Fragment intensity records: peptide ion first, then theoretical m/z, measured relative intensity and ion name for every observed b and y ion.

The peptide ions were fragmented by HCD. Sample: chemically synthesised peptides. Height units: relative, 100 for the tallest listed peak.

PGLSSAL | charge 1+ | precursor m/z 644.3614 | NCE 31
132.10 3 y(1)
155.08 91 b(2)
203.14 15 y(2)
268.17 100 b(3)
290.17 8 y(3)
355.20 77 b(4)
377.20 14 y(4)
442.23 34 b(5)
490.29 7 y(5)
513.27 41 b(6)
547.31 3 y(6)

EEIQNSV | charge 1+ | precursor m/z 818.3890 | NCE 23
259.09 29 b(2)
319.16 20 y(3)
372.18 20 b(3)
447.22 100 y(4)
500.24 78 b(4)
560.30 47 y(5)
614.28 73 b(5)
701.31 100 b(6)

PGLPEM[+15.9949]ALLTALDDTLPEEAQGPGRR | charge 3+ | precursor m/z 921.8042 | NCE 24
155.08 55 b(2)
175.12 5 y(1)
268.17 79 b(3)
365.22 5 b(4)
371.21 11 y(7)^2
435.73 5 y(8)^2
494.26 11 b(5)
548.78 8 y(10)^2
641.30 5 b(6)
655.84 34 y(12)^2
712.33 8 b(7)
713.36 24 y(13)^2
770.87 8 y(14)^2
825.42 11 b(8)
827.41 21 y(15)^2
862.93 18 y(16)^2
870.45 37 y(8)
913.46 55 y(17)^2
938.50 11 b(9)
970.00 45 y(18)^2
1026.54 21 y(19)^2
1062.06 24 y(20)^2
1110.59 3 b(11)
1135.58 18 y(21)^2
1200.10 8 y(22)^2
1248.62 100 y(23)^2
1305.17 3 y(24)^2
1333.68 5 y(25)^2
1453.72 5 b(14)

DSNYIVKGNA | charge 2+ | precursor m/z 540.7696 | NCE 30
203.07 20 b(2)
317.11 37 b(3)
389.21 58 y(4)
480.17 32 b(4)
488.28 100 y(5)
593.26 8 b(5)
601.37 78 y(6)
764.43 30 y(7)
877.44 4 b(8)
878.47 11 y(8)

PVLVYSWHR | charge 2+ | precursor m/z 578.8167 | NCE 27
175.12 19 y(1)
197.13 61 b(2)
310.21 56 b(3)
409.28 19 b(4)
480.76 28 y(7)^2
530.29 18 y(8)^2
585.29 31 y(4)
748.35 71 y(5)
847.42 53 y(6)
960.51 100 y(7)
1059.57 11 y(8)

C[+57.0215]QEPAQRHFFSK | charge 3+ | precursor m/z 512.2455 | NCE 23
147.11 8 y(1)
234.14 8 y(2)
289.10 26 b(2)
381.21 3 y(3)
411.22 2 y(6)^2
418.14 19 b(3)
435.70 2 b(7)^2
475.25 2 y(7)^2
504.23 4 b(8)^2
510.77 4 y(8)^2
528.28 2 y(4)
559.30 96 y(9)^2
577.76 7 b(9)^2
623.82 100 y(10)^2
651.30 11 b(10)^2
665.34 1 y(5)
687.85 20 y(11)^2
694.81 14 b(11)^2

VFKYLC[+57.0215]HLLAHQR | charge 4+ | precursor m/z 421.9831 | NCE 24
175.12 9 y(1)
220.62 6 y(3)^2
247.14 8 b(2)
256.14 3 y(4)^2
303.18 11 y(2)
312.68 2 y(5)^2
369.22 12 y(6)^2
375.24 3 b(3)
383.21 3 y(9)^3
406.21 2 b(6)^2
437.56 13 y(10)^3
437.75 11 y(7)^2
440.24 9 y(3)
480.26 63 y(11)^3
511.27 17 y(4)
517.77 14 y(8)^2
529.29 100 y(12)^3
574.31 16 y(9)^2
624.36 21 y(5)
655.84 72 y(10)^2
719.89 6 y(11)^2
737.44 6 y(6)